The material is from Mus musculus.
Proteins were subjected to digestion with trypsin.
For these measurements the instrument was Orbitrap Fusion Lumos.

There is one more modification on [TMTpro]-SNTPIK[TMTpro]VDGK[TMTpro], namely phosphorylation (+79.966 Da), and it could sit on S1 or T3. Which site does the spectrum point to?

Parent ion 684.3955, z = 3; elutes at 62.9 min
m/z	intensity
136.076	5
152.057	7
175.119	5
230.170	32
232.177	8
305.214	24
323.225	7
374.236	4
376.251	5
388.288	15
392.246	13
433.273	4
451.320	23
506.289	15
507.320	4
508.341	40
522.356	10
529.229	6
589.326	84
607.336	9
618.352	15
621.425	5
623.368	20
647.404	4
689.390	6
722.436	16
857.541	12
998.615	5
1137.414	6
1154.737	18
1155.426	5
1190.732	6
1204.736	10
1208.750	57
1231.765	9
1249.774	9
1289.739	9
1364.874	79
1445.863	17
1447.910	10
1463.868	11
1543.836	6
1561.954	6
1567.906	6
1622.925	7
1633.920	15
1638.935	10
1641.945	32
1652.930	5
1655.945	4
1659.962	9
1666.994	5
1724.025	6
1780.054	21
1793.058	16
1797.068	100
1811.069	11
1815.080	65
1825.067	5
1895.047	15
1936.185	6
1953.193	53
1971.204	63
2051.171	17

The site is T3, that is, [TMTpro]-SNT[Phospho]PIK[TMTpro]VDGK[TMTpro]. b1 at 392.246 and b2 at 506.289 can be matched with the modification on T3, but not with it on S1.

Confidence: 99%
Labelled peaks: 589.33 b3-H3PO4, 1364.87 y7, 508.34 y2, 305.21 cleaved tag, 451.32 y1, 623.37 y3, 1154.74 y5, 2051.17 parent, 1445.86 b8-H3PO4, 722.44 y4, 506.29 b2, 392.25 b1, 857.54 PIK[TMTpro]VD internal, 1447.91 y8-H3PO4, 1231.77 b6-H3PO4, 1543.84 b8, 1561.95 y9-H3PO4, 647.40 K[TMTpro]VD internal